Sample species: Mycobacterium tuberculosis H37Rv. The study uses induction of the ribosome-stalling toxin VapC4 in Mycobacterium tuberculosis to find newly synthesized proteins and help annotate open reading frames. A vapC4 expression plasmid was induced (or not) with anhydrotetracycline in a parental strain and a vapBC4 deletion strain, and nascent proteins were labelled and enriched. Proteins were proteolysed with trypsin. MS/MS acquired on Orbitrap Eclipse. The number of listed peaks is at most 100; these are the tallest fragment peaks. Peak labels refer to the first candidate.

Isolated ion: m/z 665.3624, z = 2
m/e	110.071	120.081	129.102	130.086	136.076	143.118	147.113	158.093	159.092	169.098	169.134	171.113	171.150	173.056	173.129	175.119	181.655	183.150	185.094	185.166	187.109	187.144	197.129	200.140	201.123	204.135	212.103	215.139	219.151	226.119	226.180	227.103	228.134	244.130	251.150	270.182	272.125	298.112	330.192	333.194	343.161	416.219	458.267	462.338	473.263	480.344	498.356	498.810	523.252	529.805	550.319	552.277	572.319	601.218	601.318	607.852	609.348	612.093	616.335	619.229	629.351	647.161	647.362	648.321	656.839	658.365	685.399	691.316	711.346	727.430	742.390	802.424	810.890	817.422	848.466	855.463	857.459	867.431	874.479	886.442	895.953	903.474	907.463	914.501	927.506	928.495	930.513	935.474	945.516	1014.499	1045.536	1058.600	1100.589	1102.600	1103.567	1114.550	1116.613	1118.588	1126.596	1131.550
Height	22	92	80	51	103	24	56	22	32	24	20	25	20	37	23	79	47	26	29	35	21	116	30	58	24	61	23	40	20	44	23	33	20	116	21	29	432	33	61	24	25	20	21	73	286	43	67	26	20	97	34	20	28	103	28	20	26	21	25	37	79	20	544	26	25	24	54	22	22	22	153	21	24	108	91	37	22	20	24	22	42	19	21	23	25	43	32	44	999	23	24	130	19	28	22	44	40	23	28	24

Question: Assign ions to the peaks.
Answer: 147.11 = y(1)+ +K, 204.14 = y(2)+ +G, 416.22 = y(4)+ +PD, 572.32 = y(5)+ +R, 685.40 = y(6)+ +L, 848.47 = y(7)+ +Y, 945.52 = y(8)+ +P, 473.26 = y(8)++, 1058.60 = y(9)+ +L, 529.81 = y(9)++, 607.85 = y(11)++ +GV, 173.06 = b(2)+ +N(+0.98)G, 272.13 = b(3)+ +V, 914.50 = b(8)+, 1126.60 = b(10)+ +PD, 129.10 = y(1)-H2O+, 130.09 = y(1)-NH3+, 187.11 = y(2)-NH3+, 927.51 = y(8)-H2O+, 928.50 = y(8)-NH3+, 244.13 = a(3)+, 270.18 = GVL internal, 742.39 = PYLRPD internal, 136.08 = imm. Y

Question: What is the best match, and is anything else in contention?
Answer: N(+0.98)GVLPYLRPDGK 0.99